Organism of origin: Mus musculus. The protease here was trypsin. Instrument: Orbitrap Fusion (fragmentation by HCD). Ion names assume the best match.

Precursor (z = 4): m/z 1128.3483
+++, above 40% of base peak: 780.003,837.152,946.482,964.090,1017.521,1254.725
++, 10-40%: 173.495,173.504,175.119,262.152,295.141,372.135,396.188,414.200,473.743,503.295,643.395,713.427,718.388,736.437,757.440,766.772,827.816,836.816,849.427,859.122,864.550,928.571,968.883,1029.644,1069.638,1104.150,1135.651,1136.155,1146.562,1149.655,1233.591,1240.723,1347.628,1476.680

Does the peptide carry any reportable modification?
Yes, namely a TMTpro tag on the N-terminus, a TMTpro tag on K8 and carbamidomethylation on C15.

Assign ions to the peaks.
{"y1 +R": 175.119, "y2 +S": 262.152, "y4 +LQ": 503.295, "y6 +SQ": 718.388, "y7 +M": 849.427, "y8 +P": 946.482, "y8 2+": 473.743, "y9 +A": 1017.521, "y10 +E": 1146.562, "y11 +S": 1233.591, "y12 +N": 1347.628, "y13 +E": 1476.680, "b6": 1029.644, "b8 2+ +PK[TMTpro]": 780.003, "b11 2+ +PAE": 928.571, "b12 2+ +A": 964.090, "b14 2+ +PN": 1069.638, "b14 3+": 713.427, "b15 2+ +C[Carbamidomethyl]": 1149.655, "b15 3+": 766.772, "b17 2+ +PL": 1254.725, "b17 3+": 836.816, "internal-PNC[Carbamidomethyl]": 372.135, "internal-PSQT": 414.200, "b17 3+ 13C": 837.152}

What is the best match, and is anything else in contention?
[TMTpro]-RVEIQVPK[TMTpro]PAEAPNC[Carbamidomethyl]PLPSQTLENSEAPMSQLQSR
Confidence in the match: 99%
Could also be: none

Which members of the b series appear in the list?
b6, b8, b11, b12, b14, b15 and b17.

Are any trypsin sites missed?
1, after R1.

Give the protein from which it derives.
Septin-9 (Septin9, Q80UG5), residues 188 to 222.

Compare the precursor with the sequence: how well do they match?
Computed m/z 1128.3474, giving +0.8 ppm error.